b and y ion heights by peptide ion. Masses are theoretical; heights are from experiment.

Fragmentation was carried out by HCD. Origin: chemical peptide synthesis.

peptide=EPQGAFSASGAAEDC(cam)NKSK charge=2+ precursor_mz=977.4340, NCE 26
234.145 <14> y2
483.220 <29> b5
630.288 <14> b6
636.313 <43> y5
736.328 <29> y14(2+)
751.340 <43> y6
788.357 <14> b8
800.357 <14> y16(2+)
864.386 <57> y17(2+)
880.383 <29> y7
912.913 <86> y18(2+)
951.420 <43> y8
1022.457 <14> y9
1079.479 <57> y10
1166.511 <100> y11
1237.548 <57> y12
1324.580 <100> y13
1471.648 <57> y14
1599.707 <29> y16

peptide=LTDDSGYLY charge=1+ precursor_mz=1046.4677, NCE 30
215.139 <54> b2
295.165 <41> y2
445.193 <69> b4
458.229 <22> y3
532.225 <37> b5
589.246 <67> b6
752.310 <100> b7
865.394 <23> b8

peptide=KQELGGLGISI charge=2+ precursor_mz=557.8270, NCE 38
132.102 <43> y1
219.134 <100> y2
257.161 <7> b2
386.203 <7> b3
392.222 <1> b8(2+)
492.280 <1> b10(2+)
499.287 <8> b4
556.309 <5> b5
613.330 <20> b6
726.414 <11> b7
783.436 <49> b8
896.520 <11> b9
983.552 <3> b10

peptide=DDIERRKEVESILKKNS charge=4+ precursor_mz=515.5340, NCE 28
106.050 <50> y1
476.283 <50> y4
529.649 <50> y13(3+)
635.823 <50> b10(2+)
652.029 <50> b16(3+)
679.339 <100> b11(2+)
735.881 <100> b12(2+)

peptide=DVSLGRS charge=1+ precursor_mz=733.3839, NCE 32
215.103 <9> b2
262.151 <3> y2
302.135 <22> b3
319.172 <5> y3
432.257 <5> y4
472.240 <3> b5
519.289 <7> y5
618.357 <100> y6
628.341 <21> b6

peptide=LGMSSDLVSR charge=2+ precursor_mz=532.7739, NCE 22
171.113 <22> b2
175.119 <7> y1
262.151 <20> y2
302.153 <17> b3
361.219 <10> y3
389.185 <13> b4
447.721 <60> y8(2+)
474.303 <12> y4
476.217 <17> b5
589.330 <22> y5
591.244 <6> b6
676.362 <46> y6
704.328 <4> b7
763.394 <100> y7
803.397 <9> b8
894.435 <30> y8
951.456 <55> y9

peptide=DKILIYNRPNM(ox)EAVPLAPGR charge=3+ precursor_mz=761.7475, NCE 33
175.119 <16> y1
244.129 <86> b2
305.687 <13> y6(2+)
329.193 <14> y3
357.213 <79> b3
400.230 <10> y4
470.297 <32> b4
513.314 <7> y5
583.381 <10> b5
610.367 <79> y6
634.327 <2> y12(2+)
709.436 <9> y7
712.377 <6> y13(2+)
752.385 <5> b12(2+)
769.399 <20> y14(2+)
780.473 <11> y8
787.903 <5> b13(2+)
837.438 <3> b14(2+)
850.930 <84> y15(2+)
907.473 <70> y16(2+)
909.515 <3> y9
964.015 <100> y17(2+)
1016.589 <1> b8
1020.557 <43> y18(2+)
1267.646 <2> y12

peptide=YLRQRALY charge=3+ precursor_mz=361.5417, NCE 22
182.081 <25> y1
295.165 <1> y2
359.211 <7> b5(2+)
394.730 <21> b6(2+)
403.735 <26> y6(2+)
451.272 <100> b7(2+)
460.277 <80> y7(2+)

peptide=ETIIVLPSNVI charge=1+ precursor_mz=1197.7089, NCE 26
344.182 <11> b3
457.266 <36> b4
529.298 <100> y5
556.334 <52> b5
642.382 <43> y6
669.418 <13> b6
1066.614 <10> b10